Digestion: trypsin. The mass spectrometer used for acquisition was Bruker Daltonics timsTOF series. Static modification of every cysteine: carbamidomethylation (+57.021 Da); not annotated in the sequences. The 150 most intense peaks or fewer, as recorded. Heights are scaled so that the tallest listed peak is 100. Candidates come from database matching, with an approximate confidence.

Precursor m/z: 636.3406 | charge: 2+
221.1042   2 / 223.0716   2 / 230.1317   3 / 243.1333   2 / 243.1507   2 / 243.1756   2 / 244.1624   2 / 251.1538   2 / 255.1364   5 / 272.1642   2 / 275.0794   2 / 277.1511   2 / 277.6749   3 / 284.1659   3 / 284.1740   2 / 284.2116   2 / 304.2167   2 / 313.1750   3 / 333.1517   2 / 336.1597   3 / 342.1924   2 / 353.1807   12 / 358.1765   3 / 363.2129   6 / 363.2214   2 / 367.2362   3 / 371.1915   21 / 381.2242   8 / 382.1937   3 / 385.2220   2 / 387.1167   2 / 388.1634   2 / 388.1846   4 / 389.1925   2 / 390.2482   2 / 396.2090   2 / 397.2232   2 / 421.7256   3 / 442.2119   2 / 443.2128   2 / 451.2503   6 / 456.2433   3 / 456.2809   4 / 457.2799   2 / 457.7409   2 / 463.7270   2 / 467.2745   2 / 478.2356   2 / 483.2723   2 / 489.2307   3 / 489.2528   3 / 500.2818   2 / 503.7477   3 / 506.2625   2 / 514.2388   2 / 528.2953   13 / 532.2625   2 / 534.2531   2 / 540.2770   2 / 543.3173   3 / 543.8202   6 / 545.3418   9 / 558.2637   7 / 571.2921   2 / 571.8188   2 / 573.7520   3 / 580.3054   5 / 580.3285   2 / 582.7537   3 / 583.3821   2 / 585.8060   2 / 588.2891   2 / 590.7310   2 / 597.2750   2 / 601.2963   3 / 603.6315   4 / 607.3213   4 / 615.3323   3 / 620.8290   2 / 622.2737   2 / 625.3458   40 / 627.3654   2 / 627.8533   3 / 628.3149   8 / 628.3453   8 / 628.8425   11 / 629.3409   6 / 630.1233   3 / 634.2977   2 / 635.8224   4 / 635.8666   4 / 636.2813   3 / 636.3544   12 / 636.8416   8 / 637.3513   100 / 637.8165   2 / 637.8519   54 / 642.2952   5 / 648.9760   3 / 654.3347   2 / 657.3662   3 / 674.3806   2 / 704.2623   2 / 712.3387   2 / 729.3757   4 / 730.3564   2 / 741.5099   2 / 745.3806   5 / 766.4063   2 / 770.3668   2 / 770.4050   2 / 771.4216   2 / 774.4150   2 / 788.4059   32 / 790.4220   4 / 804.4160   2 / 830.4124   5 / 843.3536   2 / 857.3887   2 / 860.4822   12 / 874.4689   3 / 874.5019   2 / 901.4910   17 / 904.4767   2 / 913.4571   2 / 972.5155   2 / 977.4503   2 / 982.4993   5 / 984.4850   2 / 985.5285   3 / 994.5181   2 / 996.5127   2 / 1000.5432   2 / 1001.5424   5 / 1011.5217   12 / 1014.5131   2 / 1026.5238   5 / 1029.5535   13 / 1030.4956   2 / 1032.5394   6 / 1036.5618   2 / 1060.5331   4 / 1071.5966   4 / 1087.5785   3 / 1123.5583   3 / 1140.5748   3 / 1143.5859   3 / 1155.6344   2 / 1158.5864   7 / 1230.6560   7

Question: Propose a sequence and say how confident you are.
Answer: {"IEQLYPFPHK": "confident"}

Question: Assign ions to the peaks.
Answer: y2 (284.1740); y3 (381.2242); y4 (528.2953); y5 (625.3458); y5++ (313.1750); y6 (788.4059); y7 (901.4910); y7++ (451.2503); y8 (1029.5535); y9 (1158.5864); b2 (243.1333); b3 (371.1915); y3-H2O (363.2129); y9-H2O (1140.5748); y9-NH3++ (571.2921); b3-H2O (353.1807); internal-EQLY (534.2531)